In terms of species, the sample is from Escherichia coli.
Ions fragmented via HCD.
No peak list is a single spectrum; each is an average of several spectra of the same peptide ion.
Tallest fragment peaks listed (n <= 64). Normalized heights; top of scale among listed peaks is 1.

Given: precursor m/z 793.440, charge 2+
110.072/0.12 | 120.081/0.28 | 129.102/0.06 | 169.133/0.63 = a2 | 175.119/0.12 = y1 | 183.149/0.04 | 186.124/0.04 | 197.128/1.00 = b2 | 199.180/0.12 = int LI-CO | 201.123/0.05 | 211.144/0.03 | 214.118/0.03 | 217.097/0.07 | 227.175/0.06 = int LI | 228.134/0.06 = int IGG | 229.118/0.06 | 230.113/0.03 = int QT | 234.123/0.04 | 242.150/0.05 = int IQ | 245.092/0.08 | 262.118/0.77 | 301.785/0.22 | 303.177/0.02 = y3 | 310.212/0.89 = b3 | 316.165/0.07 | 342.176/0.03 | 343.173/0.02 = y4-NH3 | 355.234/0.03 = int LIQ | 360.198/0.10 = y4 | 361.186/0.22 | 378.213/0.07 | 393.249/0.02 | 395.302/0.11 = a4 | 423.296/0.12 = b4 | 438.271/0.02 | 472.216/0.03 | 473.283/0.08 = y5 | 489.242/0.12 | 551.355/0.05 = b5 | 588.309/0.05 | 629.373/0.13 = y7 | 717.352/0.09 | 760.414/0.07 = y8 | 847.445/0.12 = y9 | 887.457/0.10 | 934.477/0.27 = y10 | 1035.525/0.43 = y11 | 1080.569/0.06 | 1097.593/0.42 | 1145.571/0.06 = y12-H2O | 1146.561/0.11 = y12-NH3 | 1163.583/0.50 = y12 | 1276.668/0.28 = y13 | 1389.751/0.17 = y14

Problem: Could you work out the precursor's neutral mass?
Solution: 1584.865 Da; that is (m/z − 1.00728) times 2.

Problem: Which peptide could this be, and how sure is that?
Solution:
* PVLIQTSSMGVIGGAR, probability 0.99